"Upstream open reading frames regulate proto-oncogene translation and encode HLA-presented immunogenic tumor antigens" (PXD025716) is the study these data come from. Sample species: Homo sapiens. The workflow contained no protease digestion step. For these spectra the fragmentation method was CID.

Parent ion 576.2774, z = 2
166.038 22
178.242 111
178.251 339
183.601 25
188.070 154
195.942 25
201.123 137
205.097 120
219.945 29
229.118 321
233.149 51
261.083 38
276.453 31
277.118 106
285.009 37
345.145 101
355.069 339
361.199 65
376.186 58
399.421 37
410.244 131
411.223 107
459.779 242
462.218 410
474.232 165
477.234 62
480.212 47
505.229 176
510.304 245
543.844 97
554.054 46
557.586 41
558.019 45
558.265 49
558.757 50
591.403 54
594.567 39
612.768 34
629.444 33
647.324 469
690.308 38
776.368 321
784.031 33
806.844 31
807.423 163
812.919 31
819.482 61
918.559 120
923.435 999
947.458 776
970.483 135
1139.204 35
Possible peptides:
* VEFEGQTRW (prob. 0.99)
PTMs: none
Calculated monoisotopic mass: 1150.5407 Da
Matched peaks:
- 201.123: a2
- 205.097: y1
- 229.118: b2
- 277.118: EF internal
- 361.199: y2
- 376.186: b3
- 462.218: y7++
- 474.232: b8++
- 477.234: a4
- 505.229: b4
- 647.324: y5
- 690.308: b6
- 776.368: y6
- 923.435: y7
- 947.458: b8